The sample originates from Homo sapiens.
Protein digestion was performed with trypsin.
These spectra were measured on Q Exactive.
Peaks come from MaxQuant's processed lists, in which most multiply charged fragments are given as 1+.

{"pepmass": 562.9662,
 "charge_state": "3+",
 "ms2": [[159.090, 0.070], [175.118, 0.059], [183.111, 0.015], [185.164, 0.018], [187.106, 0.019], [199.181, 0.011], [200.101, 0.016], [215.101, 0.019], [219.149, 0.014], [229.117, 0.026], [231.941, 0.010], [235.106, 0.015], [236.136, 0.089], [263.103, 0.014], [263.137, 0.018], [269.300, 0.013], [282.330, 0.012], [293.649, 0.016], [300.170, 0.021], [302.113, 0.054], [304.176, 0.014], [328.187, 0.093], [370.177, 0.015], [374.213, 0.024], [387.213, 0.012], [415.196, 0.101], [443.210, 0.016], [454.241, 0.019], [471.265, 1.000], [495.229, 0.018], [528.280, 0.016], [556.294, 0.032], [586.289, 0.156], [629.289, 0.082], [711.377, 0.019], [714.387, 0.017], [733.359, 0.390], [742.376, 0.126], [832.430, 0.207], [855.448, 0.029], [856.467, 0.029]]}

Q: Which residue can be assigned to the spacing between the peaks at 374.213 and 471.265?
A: A gap of 97.052 fits proline (P), residue mass 97.053.

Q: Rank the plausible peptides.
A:
1. IDVIDWLVFDPAQR (prob. 0.99)

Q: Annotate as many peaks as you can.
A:
mz,ion
175.118,y1
374.213,y3
471.265,y4
236.136,y4^2+
586.289,y5
293.649,y5^2+
733.359,y6
832.430,y7
229.117,b2
328.187,b3
556.294,b5
742.376,b6
855.448,b7
454.241,y4-NH3
187.106,internal DV-CO
200.101,internal AQ
215.101,internal DV
235.106,internal FD-CO
263.103,internal FD
300.170,internal WL
302.113,internal DW
415.196,internal IDW
443.210,internal DVID
528.280,internal IDWL
159.090,imm(W)

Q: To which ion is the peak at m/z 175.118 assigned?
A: For m/z 175.118, the assignment is y1: the last residue (R), charge 1+.